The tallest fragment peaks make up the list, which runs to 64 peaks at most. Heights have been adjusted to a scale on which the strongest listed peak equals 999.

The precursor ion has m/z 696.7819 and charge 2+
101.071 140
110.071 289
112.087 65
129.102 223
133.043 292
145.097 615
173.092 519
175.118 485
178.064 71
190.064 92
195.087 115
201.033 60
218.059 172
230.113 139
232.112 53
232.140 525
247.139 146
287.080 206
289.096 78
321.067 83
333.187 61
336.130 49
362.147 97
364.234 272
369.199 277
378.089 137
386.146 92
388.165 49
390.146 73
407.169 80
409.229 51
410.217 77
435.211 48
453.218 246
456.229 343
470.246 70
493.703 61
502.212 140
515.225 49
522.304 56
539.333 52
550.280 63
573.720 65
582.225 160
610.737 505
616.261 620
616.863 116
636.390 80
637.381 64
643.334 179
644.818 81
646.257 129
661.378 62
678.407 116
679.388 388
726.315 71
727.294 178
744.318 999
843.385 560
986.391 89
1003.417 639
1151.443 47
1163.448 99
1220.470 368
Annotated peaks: 175.12 [y1+], 232.14 [y2+], 369.20 [y3+], 456.23 [y4+], 616.26 [y5+], 744.32 [y6+], 843.39 [y7+], 1003.42 [y8+], 502.21 [y8++], 1163.45 [y9+], 582.23 [y9++], 1220.47 [y10+], 610.74 [y10++], 646.26 [y11++], 173.09 [b2+], 230.11 [b3+], 390.15 [b4+], 727.29 [y6-NH3+], 986.39 [y8-NH3+], 493.70 [y8-NH3++], 145.10 [a2+], 362.15 [a4+], 190.06 [int. GC(cam)-CO], 195.09 [int. HG], 218.06 [int. GC(cam)], 289.10 [int. QC(cam)], 321.07 [int. C(cam)C(cam)], 378.09 [int. GC(cam)C(cam)], 388.17 [int. C(cam)VQ], 101.07 [immonium Q], 110.07 [immonium H], 112.09 [immonium R-NH3], 133.04 [immonium C(cam)]
Likeliest peptide: TAGC(cam)C(cam)VQC(cam)SHGR (0.99)
PTMs: carbamidomethylation on C4, carbamidomethylation on C5 and carbamidomethylation on C8
Elemental formula: C51H85N21O19S3
Calculated mass: 1391.5493 Da
Precursor mass error: -0.0 ppm
Share of listed intensity explained: 73%
Species: Homo sapiens
Order not shown by the fragments: none

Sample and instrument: Sample from Homo sapiens. Recorded for this sample: run type: fraction series; strain: MHCC97H; material: cells; health: hepatocellular carcinoma; method: Q Exactive, data-dependent LC-MS/MS. Fragment ions were generated by HCD.